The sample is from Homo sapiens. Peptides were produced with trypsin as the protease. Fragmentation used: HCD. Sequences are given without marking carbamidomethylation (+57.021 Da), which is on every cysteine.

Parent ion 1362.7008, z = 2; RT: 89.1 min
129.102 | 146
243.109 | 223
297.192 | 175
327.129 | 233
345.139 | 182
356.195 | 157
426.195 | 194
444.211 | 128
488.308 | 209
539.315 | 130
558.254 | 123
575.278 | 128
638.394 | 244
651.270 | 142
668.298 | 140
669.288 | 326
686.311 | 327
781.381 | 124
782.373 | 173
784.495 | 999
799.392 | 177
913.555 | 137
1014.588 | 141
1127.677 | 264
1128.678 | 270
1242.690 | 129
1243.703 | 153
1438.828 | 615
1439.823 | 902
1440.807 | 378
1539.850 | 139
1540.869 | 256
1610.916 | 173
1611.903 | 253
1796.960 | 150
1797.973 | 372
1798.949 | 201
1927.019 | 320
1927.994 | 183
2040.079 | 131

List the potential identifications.
1. ADGTVNQIEGEATPVN[+0.9840]LTEPAKLEVK	0.98

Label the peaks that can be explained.
- y4, 488.31
- y7, 784.50
- y9, 1014.59
- y10, 1127.68
- y11, 1242.69
- y13, 1438.83
- y14, 1539.85
- y15, 1610.92
- y17, 1796.96
- b4, 345.14
- b5, 444.21
- b6, 558.25
- b7, 686.31
- b8, 799.39
- y1-H2O, 129.10
- b4-H2O, 327.13
- b5-H2O, 426.20
- b7-H2O, 668.30
- b7-NH3, 669.29
- b8-H2O, 781.38
- b8-NH3, 782.37
- internal-NQ, 243.11
- internal-PAK, 297.19
- internal-NQI, 356.20
- y10 M+1, 1128.68
- y11 M+1, 1243.70
- y13 M+1, 1439.82

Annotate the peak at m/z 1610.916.
For m/z 1610.916, the assignment is y15: the last 15 residues (ATPVNLTEPAKLEVK), charge 1+.